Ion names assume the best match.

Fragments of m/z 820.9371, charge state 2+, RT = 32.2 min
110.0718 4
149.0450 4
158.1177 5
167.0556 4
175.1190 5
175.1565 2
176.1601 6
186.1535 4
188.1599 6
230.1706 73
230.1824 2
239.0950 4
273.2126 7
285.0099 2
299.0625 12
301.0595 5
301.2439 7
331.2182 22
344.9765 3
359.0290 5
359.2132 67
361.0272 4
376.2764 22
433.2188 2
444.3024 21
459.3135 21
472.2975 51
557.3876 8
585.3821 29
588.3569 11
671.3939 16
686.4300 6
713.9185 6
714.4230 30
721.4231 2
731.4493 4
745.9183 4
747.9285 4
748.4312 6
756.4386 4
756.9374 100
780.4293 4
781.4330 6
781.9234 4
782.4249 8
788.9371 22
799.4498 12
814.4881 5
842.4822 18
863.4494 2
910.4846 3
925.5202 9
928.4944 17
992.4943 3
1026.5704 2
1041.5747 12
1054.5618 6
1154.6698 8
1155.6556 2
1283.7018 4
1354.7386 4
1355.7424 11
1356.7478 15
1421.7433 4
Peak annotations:
m/z 376.28: y1 +K[+229.1629]
m/z 359.21: b1 +[+229.1629]-E
m/z 472.30: b2 +I
m/z 585.38: b3 +I
m/z 714.42: b4 +E
m/z 842.48: b5 +Q
m/z 459.31: y2-64
m/z 588.36: y3-64
m/z 863.45: y5-64
m/z 992.49: y6-64
m/z 925.52: b6-64
m/z 1054.56: b7-64
m/z 331.22: a1
m/z 444.30: a2
m/z 557.39: a3
m/z 686.43: a4
m/z 814.49: a5
m/z 788.94: precursor-64^2
m/z 230.17: tag ion
Proposed peptide: [+229.1629]-EIIEQM[+15.9949]EM[+15.9949]K[+229.1629]
Confidence: 99%
Could also be: none
Modified residues: a TMT 6/10/11-plex tag on the N-terminus, oxidation on M6, oxidation on M8 and a TMT 6/10/11-plex tag on K9 | Formula: C64[13C]8H123N13[15N]2O23S2 | Precursor error: +1.8 ppm | Explained intensity: 55% | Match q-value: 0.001 | From protein: Exocyst complex component 5 (Exoc5, Q3TPX4) | Position in protein: 523-531 | Precursor neutral mass: 1639.860 Da | Residues whose order the peaks leave open: M6-M8

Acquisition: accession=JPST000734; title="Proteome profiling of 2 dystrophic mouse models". The biological source of the sample is Mus musculus. Experimental condition: strain: C57BL/6 background; material: tibialis anterior muscle; health: mixed: healthy and Duchenne muscular dystrophy models; multiplexed genotypes: wild type, mdx, mdx52 (3 mice each); fraction: IEF fraction 32. The protease here was trypsin. MS2 spectra: HCD, acquired on Q Exactive.